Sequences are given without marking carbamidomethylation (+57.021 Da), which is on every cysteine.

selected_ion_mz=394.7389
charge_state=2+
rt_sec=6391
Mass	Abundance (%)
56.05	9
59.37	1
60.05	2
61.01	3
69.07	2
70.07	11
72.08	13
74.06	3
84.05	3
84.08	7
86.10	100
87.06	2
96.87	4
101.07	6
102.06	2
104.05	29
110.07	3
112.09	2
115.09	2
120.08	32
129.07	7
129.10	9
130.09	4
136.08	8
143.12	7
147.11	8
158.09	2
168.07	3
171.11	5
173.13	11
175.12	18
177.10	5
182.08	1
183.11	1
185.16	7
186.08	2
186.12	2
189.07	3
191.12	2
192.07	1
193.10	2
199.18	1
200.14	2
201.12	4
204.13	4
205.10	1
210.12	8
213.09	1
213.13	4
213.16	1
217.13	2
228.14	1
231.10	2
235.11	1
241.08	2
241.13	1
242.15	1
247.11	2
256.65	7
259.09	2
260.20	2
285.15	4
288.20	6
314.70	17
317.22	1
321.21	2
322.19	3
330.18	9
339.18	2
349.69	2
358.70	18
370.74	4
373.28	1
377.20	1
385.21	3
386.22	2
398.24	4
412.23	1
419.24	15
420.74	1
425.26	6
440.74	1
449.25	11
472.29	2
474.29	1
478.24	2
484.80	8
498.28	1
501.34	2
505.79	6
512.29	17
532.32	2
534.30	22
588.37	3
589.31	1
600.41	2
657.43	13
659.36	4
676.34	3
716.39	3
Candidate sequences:
#1 MGVQLIK - 99%
Modifications: none | Monoisotopic mass: 787.4626 Da | Precursor mass error: +0.8 ppm | Intensity explained: 35% | Cleavages seen: 6 of 6 | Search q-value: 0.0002 | Precursor neutral mass: 787.463 Da
Ions assigned: 72.08 [immonium V] | 84.05 [immonium Q-NH3] | 84.08 [immonium K-NH3] | 86.10 [immonium L/I] | 101.07 [immonium Q] | 104.05 [immonium M] | 129.10 [y1-H2O] | 130.09 [y1-NH3] | 147.11 [y1] | 189.07 [b2] | 260.20 [y2] | 285.15 [int(GVQ)] | 373.28 [y3] | 386.22 [prec-NH3++] | 398.24 [int(GVQL)] | 501.34 [y4] | 600.41 [y5] | 657.43 [y6]

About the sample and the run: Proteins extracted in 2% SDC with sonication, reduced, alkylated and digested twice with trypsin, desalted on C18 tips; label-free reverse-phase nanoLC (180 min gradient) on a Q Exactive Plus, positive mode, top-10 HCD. Sample conditions: organism: Synechococcus; treatment: cyanophage infection. The proteins underwent trypsin digestion. Fragmentation = HCD.